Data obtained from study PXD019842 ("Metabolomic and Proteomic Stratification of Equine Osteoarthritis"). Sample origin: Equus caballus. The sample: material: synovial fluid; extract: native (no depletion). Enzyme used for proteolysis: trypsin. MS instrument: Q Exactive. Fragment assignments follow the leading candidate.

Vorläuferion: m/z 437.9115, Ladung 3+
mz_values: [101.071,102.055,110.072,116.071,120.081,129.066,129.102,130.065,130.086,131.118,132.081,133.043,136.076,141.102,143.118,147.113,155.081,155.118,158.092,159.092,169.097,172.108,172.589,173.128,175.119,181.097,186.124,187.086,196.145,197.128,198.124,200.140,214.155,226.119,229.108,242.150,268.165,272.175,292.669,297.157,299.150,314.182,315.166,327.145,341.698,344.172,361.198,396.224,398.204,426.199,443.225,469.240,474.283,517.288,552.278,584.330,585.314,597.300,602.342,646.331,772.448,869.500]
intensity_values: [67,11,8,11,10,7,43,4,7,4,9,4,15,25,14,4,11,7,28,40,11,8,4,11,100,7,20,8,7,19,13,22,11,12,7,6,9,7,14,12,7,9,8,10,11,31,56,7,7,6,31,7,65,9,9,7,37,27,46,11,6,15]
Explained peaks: 101.071 -> a1+, 102.055 -> imm. E, 129.066 -> b1+, 155.081 -> internal PG, 158.092 -> a2+, 159.092 -> imm. W, 172.589 -> y2-NH3++, 175.119 -> y1+, 186.124 -> internal GK, 214.155 -> internal LQ-CO, 242.150 -> internal LQ, 268.165 -> internal PGL, 297.157 -> b3-NH3+, 299.150 -> b6++, 314.182 -> b3+, 315.166 -> internal GKE, 344.172 -> y2-NH3+, 361.198 -> y2+, 396.224 -> internal PGLQ, 426.199 -> b4-NH3+, 443.225 -> b4+, 474.283 -> y3+, 584.330 -> y4-H2O+, 585.314 -> y4-NH3+, 597.300 -> b6+, 602.342 -> y4+, 772.448 -> y6+, 869.500 -> y7+
Proposed peptide: [Carbamidomethyl]-AGKEPGLQIWR (60%); alternatively AGK[Carbamidomethyl]EPGLQIWR (10%)
The fragments leave the site open.
Neutral mass: 1310.713 Da